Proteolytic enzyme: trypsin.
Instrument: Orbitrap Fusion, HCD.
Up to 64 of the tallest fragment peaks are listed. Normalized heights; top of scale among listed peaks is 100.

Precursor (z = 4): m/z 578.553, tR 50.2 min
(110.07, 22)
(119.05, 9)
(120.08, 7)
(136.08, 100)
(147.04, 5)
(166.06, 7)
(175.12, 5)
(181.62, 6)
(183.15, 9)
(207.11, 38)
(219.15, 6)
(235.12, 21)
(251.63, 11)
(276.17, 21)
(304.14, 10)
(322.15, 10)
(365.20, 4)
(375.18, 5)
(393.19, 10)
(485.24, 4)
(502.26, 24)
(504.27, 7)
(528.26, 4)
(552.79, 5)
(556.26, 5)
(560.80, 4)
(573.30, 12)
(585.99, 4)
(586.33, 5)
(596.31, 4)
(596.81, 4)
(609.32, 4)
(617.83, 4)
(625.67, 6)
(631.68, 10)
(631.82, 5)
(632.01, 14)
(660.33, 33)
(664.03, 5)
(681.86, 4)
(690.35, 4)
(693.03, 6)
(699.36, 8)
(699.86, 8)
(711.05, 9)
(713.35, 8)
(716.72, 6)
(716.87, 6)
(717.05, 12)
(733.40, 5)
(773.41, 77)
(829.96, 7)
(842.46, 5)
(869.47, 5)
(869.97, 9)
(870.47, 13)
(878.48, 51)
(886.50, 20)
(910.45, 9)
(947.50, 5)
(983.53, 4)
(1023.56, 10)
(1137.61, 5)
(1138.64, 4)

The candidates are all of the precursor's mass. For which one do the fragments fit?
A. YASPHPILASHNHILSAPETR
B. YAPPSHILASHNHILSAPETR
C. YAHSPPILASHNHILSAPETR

A
Matched ions (b and y): 21 for A, 16 for B and 19 for C.

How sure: near certain, 99%
Marked peaks: {"y1": 175.12, "y2": 276.17, "y4": 502.26, "y4 2+": 251.63, "y5": 573.30, "y6": 660.33, "y7": 773.41, "y8": 886.50, "y9": 1023.56, "y10": 1137.61, "y13 2+": 716.87, "y15 2+": 829.96, "y16 2+": 878.48, "y16 3+": 585.99, "y17 3+": 631.68, "y18 3+": 664.03, "y19 3+": 693.03, "y20 3+": 716.72, "b5": 556.26, "b13 2+": 713.35, "b16 2+": 869.97, "y4-NH3": 485.24, "y8-NH3": 869.47, "y10-NH3 2+": 560.80, "a2": 207.11, "a5": 528.26, "internal SPH-H2O": 304.14, "internal SPH": 322.15, "internal NHI": 365.20, "internal ASPH": 393.19, "H immonium": 110.07, "Y immonium": 136.08, "y16 3+ M+1": 586.33, "y17 3+ M+1": 632.01, "y20 3+ M+1": 717.05, "b16 2+ M+1": 870.47}